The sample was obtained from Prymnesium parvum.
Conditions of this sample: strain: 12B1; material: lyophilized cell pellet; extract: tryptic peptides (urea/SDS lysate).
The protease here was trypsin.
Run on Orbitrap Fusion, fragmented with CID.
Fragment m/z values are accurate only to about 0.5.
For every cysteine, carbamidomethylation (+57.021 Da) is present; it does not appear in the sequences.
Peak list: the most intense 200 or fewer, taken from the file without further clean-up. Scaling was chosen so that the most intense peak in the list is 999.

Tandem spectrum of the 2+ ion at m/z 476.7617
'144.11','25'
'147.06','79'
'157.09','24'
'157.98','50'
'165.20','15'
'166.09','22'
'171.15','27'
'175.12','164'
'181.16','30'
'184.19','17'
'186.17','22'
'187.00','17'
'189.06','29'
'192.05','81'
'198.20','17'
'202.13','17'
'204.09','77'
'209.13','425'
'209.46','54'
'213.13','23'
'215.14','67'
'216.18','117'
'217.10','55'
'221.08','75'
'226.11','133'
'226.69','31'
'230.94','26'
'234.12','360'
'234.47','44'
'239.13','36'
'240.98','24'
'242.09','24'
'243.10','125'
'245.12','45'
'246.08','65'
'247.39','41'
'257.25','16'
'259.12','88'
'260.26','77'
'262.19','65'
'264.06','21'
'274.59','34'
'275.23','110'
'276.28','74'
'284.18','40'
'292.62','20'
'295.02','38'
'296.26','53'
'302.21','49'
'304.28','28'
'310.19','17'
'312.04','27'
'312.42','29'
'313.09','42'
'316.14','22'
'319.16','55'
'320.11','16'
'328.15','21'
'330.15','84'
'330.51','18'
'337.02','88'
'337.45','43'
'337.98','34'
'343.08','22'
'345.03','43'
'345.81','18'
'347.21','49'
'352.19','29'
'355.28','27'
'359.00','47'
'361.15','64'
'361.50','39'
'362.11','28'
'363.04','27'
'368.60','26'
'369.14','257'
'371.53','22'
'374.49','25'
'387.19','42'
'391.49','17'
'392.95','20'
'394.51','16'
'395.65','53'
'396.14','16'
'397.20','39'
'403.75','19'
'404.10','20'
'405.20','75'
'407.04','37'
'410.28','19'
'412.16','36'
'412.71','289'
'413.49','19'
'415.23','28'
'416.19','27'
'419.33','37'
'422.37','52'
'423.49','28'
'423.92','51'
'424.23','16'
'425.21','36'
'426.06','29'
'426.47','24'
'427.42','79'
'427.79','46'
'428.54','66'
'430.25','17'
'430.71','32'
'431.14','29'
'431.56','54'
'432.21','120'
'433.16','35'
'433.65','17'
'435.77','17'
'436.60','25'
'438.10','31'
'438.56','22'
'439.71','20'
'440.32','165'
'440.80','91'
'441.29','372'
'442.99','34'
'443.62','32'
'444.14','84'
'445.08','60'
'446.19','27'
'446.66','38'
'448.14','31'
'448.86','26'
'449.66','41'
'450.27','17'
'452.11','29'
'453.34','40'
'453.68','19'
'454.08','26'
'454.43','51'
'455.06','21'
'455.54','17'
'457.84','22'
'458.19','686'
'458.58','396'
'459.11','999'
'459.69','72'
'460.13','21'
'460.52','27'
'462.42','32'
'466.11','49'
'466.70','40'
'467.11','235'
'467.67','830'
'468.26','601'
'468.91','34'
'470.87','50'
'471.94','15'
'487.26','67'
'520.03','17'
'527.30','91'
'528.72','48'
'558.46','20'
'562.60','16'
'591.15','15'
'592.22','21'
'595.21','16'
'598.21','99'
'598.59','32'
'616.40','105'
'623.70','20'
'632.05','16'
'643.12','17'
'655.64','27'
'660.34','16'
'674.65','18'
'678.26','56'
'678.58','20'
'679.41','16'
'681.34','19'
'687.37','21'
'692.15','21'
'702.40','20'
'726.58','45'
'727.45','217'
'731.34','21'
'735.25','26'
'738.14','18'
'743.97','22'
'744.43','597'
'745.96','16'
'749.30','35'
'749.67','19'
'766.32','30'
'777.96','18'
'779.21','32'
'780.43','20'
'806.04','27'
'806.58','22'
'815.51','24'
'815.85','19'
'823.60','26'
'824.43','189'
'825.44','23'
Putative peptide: AHQELVAGK 99%
Modifications: none
Precursor error: -5.2 ppm
Intensity explained: 21%
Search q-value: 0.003
Source protein: Fe2OG dioxygenase domain-containing protein (AB1Y20_004950, A0AB34J4J4)
Location: 337-345
Stretches of unproven order: E4-V6
Annotation:
147.06 → y1
204.09 → y2
275.23 → y3
616.40 → y6
744.43 → y7
441.29 → y8(2+)
209.13 → b2
337.02 → b3
727.45 → y7-NH3
467.67 → p-H2O(2+)